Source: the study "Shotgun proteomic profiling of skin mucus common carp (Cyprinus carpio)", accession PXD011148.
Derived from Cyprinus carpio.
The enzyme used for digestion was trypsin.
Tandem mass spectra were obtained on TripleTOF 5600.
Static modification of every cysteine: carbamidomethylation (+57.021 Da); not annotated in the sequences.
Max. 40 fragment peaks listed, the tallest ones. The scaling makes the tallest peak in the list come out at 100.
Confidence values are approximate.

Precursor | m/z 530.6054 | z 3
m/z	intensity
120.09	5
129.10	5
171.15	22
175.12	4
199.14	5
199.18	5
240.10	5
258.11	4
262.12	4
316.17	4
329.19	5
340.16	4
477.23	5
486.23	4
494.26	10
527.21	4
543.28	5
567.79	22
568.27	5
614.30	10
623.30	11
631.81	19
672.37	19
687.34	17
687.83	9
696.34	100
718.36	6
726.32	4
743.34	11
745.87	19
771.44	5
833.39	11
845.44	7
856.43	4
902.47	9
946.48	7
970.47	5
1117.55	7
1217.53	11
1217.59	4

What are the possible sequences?
VVEQFNIEANRDR
Estimated confidence: 0.99

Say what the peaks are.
{"171.15": "a2", "175.12": "y1", "262.12": "int FN", "316.17": "y5++", "494.26": "y8++", "567.79": "y9++", "614.30": "y5-NH3", "623.30": "y10-NH3++", "631.81": "y10++", "687.34": "y11-H2O++", "687.83": "y11-NH3++", "696.34": "y11++", "743.34": "y6-NH3", "745.87": "y12++", "856.43": "y7-NH3", "970.47": "y8-NH3", "1117.55": "y9-NH3"}

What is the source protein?
Collagen alpha-3(VI) chain (col6a3, A0A9Q9WMY6), residues 2837 to 2849; number of other genes with the same peptide: 1.

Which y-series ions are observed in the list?
y1, y5, y8, y9, y10, y11 and y12.

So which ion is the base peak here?
m/z 696.34 is labelled y11++, which refers to the last 11 residues (EQFNIEANRDR), charge 2+.

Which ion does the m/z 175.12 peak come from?
mz=175.12; ion=y1; description=the last residue (R), charge 1+